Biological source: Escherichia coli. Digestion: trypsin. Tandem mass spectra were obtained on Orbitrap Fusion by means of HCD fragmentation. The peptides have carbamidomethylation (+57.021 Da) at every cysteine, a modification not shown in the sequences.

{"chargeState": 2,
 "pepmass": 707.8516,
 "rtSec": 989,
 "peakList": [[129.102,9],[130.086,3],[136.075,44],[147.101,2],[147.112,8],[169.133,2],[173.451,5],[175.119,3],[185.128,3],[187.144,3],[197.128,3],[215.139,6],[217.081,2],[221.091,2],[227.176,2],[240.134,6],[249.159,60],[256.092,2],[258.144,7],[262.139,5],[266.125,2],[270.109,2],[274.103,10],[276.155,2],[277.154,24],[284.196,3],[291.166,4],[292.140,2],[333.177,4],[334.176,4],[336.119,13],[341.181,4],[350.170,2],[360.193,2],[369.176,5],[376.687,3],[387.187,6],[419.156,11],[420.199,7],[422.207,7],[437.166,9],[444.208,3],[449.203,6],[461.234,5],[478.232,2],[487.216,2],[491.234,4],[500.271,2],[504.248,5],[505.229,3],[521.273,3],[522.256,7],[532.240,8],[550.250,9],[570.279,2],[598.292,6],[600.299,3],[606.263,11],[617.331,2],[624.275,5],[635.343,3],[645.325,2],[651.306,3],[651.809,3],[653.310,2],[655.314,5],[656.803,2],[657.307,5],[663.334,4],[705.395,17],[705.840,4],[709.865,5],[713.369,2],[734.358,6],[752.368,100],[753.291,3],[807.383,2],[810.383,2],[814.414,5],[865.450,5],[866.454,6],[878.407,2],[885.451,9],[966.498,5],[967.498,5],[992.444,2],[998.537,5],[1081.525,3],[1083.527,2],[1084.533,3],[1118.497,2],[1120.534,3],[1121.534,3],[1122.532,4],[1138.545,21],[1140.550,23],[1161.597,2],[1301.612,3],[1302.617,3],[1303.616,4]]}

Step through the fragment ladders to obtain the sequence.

The precursor is at m/z 707.8516, its charge is 2+, and its neutral mass is 1413.689 Da.

y ladder from the C-terminus, baseline water + proton = 19.018:
y1 147.112: +128.094 = K
y2 262.139: +115.027 = D
y3 333.177: +71.038 = A
y4 461.234: +128.057 = Q
y5 598.292: +137.058 = H
y6 655.314: +57.022 = G
y7 752.368: +97.054 = P
y8 865.450: +113.082 = L/I
y9 966.498: +101.048 = T
y10 1081.525: +115.027 = D
y11 1138.545: +57.020 = G
y12 1301.612: +163.067 = Y
MH+ minus the last y ion: 113.08 = L/I

The b series is read from the N-terminus and starts from a proton (1.007):
b2 277.154: +276.147 = maybe L/I + Y; order not shown
b3 334.176: +57.022 = G
b4 449.203: +115.027 = D
b5 550.250: +101.047 = T
b6 663.334: +113.084 = L/I

Record: peptide IYGDTIPGHQADK, matched; mass 1413.689 Da, calculated. The mass differences alone cannot distinguish L from I.

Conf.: 0.99
What each peak is:
y1+ 147.11
y2+ 262.14
y3+ 333.18
y4+ 461.23
y5+ 598.29
y6+ 655.31
y7+ 752.37
y7++ 376.69
y8+ 865.45
y9+ 966.50
y10+ 1081.53
y11+ 1138.55
y12+ 1301.61
y12++ 651.31
b2+ 277.15
b3+ 334.18
b4+ 449.20
b5+ 550.25
b6+ 663.33
y1-H2O+ 129.10
y1-NH3+ 130.09
y4-NH3+ 444.21
y7-H2O+ 734.36
y11-H2O+ 1120.53
b5-H2O+ 532.24
b6-H2O+ 645.33
a2+ 249.16
a5+ 522.26
a6+ 635.34
int TI-CO 187.14
int TI-H2O 197.13
int TI 215.14
int DT 217.08
int YG 221.09
int GDT-H2O 256.09
int HQ 266.13
int GDT 274.10
int PGH 292.14
int YGD 336.12
int GDTI 387.19
int PGHQ 420.20
int YGDT 437.17
int PGHQA 491.23
int PGHQAD 606.26
Imm-Y 136.08
y12++ isotope 651.81
y9+ isotope 967.50
y11-H2O+ isotope 1121.53
y11-H2O+ 2nd isotope 1122.53
y12+ isotope 1302.62
y12+ 2nd isotope 1303.62